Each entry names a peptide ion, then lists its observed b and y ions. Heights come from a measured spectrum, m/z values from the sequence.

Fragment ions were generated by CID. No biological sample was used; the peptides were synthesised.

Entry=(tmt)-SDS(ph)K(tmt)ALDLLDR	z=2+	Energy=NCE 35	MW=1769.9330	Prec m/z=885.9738
m/z,intensità,assegnazione
290.146,30,y2
316.174,20,y5^2
317.202,180,b1
372.716,20,y6^2
403.230,50,y3
432.229,770,b2
514.265,20,b5^2
516.314,1000,y4
570.807,220,b6^2
586.864,110,y8^2
599.228,70,b3
628.320,70,b7^2
631.341,150,y5
670.363,380,y9^2
684.862,140,b8^2
727.876,380,y10^2
741.404,130,b9^2
744.425,150,y6
798.918,430,b10^2
815.462,610,y7
956.485,20,b4
1027.523,60,b5
1140.607,120,b6
1172.720,300,y8
1255.634,640,b7
1339.718,510,y9
1368.718,40,b8
1454.745,30,y10
1481.802,50,b9
1596.829,410,b10

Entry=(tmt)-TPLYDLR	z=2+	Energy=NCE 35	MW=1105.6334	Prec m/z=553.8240
m/z,intensità,assegnazione
175.119,40,y1
288.203,870,y2
331.218,60,b1
541.355,10,b3
704.418,10,b4
776.430,70,y6
819.445,1000,b5
932.529,20,b6

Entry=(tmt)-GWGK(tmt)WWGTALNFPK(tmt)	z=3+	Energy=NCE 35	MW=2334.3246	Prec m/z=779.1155
m/z,intensità,assegnazione
287.192,60,b1
376.276,310,y1
444.279,80,b4^2
473.328,1000,y2
510.308,10,y7^2
530.292,30,b3
537.318,180,b5^2
538.819,210,y8^2
620.397,230,y3
630.358,340,b6^2
631.858,30,y9^2
658.869,160,b7^2
709.393,310,b8^2
734.440,420,y4
744.911,960,b9^2
801.453,660,b10^2
847.524,250,y5
858.475,510,b11^2
887.550,90,b4
903.527,20,y11^2
918.561,270,y6
932.038,500,y12^2
980.535,30,b13^2
1019.609,100,y7
1025.077,80,y13^2
1073.630,60,b5
1076.630,140,y8
1259.709,40,b6
1262.709,50,y9
1316.730,20,b7
1417.778,20,b8
1448.789,20,y10
1488.815,30,b9
1601.899,10,b10
1715.942,10,b11
1863.068,20,y12

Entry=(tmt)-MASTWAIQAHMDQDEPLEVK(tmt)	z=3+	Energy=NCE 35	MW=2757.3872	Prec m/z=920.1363
m/z,intensità,assegnazione
376.276,316,y1
432.248,53,b2
472.287,53,y6^2
475.344,263,y2
604.387,105,y3
620.328,53,b4
663.845,211,b10^2
717.471,53,y4
729.365,211,b11^2
785.393,316,y11^2
786.879,421,b12^2
806.407,263,b5
814.524,1000,y5
820.911,105,y12^2
850.908,211,b13^2
877.444,579,b6
884.940,158,y13^2
908.421,526,b14^2
943.566,368,y6
972.943,737,b15^2
990.528,263,b7
1058.593,211,y7
1078.011,105,b17^2
1118.587,263,b8
1120.565,158,y17^2
1142.532,263,b18^2
1186.652,105,y8
1189.624,421,b9
1192.067,158,b19^2
1301.679,421,y9
1326.683,53,b10
1432.719,211,y10
1569.778,53,y11

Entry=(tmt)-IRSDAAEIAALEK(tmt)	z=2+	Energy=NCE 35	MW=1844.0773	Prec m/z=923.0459
m/z,intensità,assegnazione
343.254,40,b1
376.276,350,y1
486.769,30,b7^2
499.355,70,b2
505.318,210,y2
543.311,40,b8^2
578.830,110,b9^2
586.387,30,b3
614.348,130,b10^2
618.402,200,y3
630.356,20,y10^2
670.890,50,b11^2
689.440,250,y4
701.414,1000,b4
735.412,70,b12^2
751.922,60,y12^2
760.477,240,y5
772.451,60,b5
843.489,120,b6
873.561,360,y6
972.531,350,b7
1002.603,70,y7
1073.640,90,y8
1085.615,120,b8
1144.677,920,y9
1156.652,180,b9
1227.689,180,b10
1259.704,60,y10
1340.774,170,b11
1346.736,130,y11
1469.816,360,b12
1502.838,20,y12

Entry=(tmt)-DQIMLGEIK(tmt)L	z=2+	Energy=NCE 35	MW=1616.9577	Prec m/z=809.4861
m/z,intensità,assegnazione
345.197,290,b1
394.758,10,y5^2
473.256,220,b2
489.360,180,y2
586.340,250,b3
602.444,250,y3
637.391,20,y9^2
717.380,310,b4
731.486,190,y4
743.939,1000,b9^2
788.508,480,y5
830.464,210,b5
887.486,80,b6
901.592,280,y6
1016.528,240,b7
1032.632,330,y7
1129.612,140,b8
1145.717,110,y8
1273.775,250,y9

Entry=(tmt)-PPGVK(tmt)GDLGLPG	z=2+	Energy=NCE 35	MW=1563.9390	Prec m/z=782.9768
m/z,intensità,assegnazione
456.282,10,y5
555.340,370,b7^2
611.882,40,b8^2
640.392,250,b9^2
696.934,1000,b10^2
745.461,30,b11^2
1238.731,20,y11
1392.861,20,b10

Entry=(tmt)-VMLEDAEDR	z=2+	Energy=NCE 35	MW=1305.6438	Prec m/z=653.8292
m/z,intensità,assegnazione
290.146,260,y2
329.239,130,b1
419.188,10,y3
460.279,120,b2
490.226,1000,y4
573.363,130,b3
605.253,150,y5
702.406,210,b4
734.295,50,y6
817.433,990,b5
847.379,80,y7
888.470,100,b6
978.420,250,y8
1017.512,350,b7
1132.539,420,b8

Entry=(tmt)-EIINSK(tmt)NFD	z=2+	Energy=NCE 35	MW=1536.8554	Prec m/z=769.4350
m/z,intensità,assegnazione
359.213,655,b1
376.711,34,y4^2
395.156,34,y3
472.297,689,b2
572.361,310,b6^2
585.381,414,b3
629.382,948,b7^2
699.424,259,b4
702.916,1000,b8^2
752.414,259,y4
786.456,103,b5
839.446,241,y5
953.489,604,y6
1066.573,569,y7
1143.714,34,b6
1179.657,396,y8

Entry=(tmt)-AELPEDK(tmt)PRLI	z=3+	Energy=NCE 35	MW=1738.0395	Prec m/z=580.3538
m/z,intensità,assegnazione
301.207,20,b1
428.303,820,y5^2
430.250,150,b2
485.816,140,y6^2
498.340,80,y4
543.334,1000,b3
598.864,80,y8^2
621.361,370,b7^2
655.406,170,y9^2
669.887,10,b8^2
719.927,40,y10^2
769.429,100,b5
855.598,20,y5
884.456,410,b6
1196.720,10,y8

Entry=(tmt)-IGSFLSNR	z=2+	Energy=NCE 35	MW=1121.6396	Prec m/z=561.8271
m/z,intensità,assegnazione
175.119,130,y1
289.162,30,y2
343.254,370,b1
376.194,140,y3
400.276,110,b2
487.308,180,b3
489.278,100,y4
634.376,550,b4
636.346,110,y5
723.378,130,y6
747.460,670,b5
780.400,1000,y7
834.492,310,b6
948.535,390,b7

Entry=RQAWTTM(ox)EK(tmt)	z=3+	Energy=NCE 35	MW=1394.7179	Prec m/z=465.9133
m/z,intensità,assegnazione
253.163,27,y2^2
285.167,54,b2
322.169,27,b5^2
326.681,1000,y3^2
356.204,108,b3
372.693,81,b6^2
376.276,595,y1
377.204,514,y4^2
427.728,757,y5^2
446.211,487,b7^2
505.318,622,y2
510.732,351,b8^2
520.768,216,y6^2
542.283,216,b4
556.286,54,y7^2
620.316,108,y8^2
643.331,162,b5
652.354,216,y3
744.379,297,b6

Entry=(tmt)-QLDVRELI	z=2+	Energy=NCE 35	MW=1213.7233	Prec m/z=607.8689
m/z,intensità,assegnazione
315.203,10,y5^2
358.229,70,b1
372.716,200,y6^2
421.258,20,b5^2
429.258,80,y7^2
471.313,120,b2
485.780,260,b6^2
530.330,50,y4
542.322,1000,b7^2
586.340,210,b3
744.425,20,y6
857.509,30,y7
970.552,30,b6
1083.636,30,b7

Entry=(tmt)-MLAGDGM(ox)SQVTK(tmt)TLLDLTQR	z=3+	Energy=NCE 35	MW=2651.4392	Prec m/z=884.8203
m/z,intensità,assegnazione
361.211,111,b1
474.295,111,b2
517.309,778,y4
545.332,111,b3
717.380,556,b5
847.455,111,b12^2
858.504,111,y7
866.512,222,y13^2
959.552,111,y8
968.540,444,y15^2
1011.062,111,b15^2
1054.565,111,y17^2
1068.576,1000,b16^2
1146.625,111,y19^2